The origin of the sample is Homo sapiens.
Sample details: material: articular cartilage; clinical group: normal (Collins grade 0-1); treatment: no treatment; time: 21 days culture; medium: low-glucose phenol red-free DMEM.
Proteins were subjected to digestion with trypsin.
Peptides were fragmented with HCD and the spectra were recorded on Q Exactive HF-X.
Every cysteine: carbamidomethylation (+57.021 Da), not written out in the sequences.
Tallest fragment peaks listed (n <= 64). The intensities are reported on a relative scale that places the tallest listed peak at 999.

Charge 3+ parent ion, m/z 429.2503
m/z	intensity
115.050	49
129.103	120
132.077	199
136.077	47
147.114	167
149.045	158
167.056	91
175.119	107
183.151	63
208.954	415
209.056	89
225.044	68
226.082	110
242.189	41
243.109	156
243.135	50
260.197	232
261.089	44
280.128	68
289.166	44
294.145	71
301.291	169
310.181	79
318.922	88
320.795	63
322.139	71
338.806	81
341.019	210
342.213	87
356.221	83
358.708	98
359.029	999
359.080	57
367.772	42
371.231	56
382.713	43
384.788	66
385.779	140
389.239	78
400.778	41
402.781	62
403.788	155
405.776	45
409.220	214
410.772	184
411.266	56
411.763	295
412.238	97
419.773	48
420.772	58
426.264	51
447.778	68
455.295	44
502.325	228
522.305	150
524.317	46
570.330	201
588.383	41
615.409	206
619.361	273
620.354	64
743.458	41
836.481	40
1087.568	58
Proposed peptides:
- KNVIDPPIYAR - 99%
Mods: none
Elemental formula: C59H96N16O16
Calculated monoisotopic mass: 1284.7190 Da
Precursor mass error: +7.8 ppm
Explained intensity: 18%
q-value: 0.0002
Protein: EGF-like repeat and discoidin I-like domain-containing protein 3 (EDIL3, O43854)
Protein positions: 444-454
Organism: Homo sapiens
Neutral mass: 1284.729 Da
Order taken from the database: K1-V3, Y9-A10
Ion assignments:
- 136.08: Imm-Y
- 175.12: y1
- 310.18: y5^2
- 342.21: b3
- 358.71: y6^2
- 382.71: b7^2
- 409.22: y3
- 455.30: b4
- 522.31: y4
- 570.33: b5
- 619.36: y5